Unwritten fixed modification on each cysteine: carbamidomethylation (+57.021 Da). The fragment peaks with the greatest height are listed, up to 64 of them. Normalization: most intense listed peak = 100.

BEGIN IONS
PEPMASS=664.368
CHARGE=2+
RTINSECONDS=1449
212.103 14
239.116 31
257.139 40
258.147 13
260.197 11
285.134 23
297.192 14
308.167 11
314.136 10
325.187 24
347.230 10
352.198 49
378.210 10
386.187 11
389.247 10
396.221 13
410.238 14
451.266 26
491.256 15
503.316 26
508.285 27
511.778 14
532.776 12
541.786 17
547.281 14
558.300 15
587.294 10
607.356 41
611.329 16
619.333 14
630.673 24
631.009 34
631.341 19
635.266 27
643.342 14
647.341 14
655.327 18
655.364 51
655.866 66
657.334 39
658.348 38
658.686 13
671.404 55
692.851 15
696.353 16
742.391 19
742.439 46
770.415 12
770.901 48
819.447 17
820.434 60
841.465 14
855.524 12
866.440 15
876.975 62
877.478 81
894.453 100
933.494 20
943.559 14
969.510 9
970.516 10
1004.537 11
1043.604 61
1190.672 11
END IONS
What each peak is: 257.139 (a2), 285.134 (b2), 325.187 (internal PAGV), 347.230 (y3), 386.187 (b3), 491.256 (b10++), 503.316 (y5), 532.776 (b11-H2O++), 541.786 (b11++), 655.364 (precursor-H2O++), 655.866 (precursor-NH3++), 657.334 (b6), 671.404 (y7), 742.439 (y8), 855.524 (y9), 1043.604 (y11), 1190.672 (y12)
Candidate: HFTSLAPAGVTVK [weak] or HFTSIAPAGVTVK [weak]
The I/L forms fit the peaks equally well.

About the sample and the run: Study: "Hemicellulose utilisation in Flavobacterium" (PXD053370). Biological source: Flavobacterium sp. F52. Conditions of this sample: material: whole cells; medium: minimal A medium with glucose. Enzymatic digestion was performed using trypsin. Spectra from Orbitrap Fusion.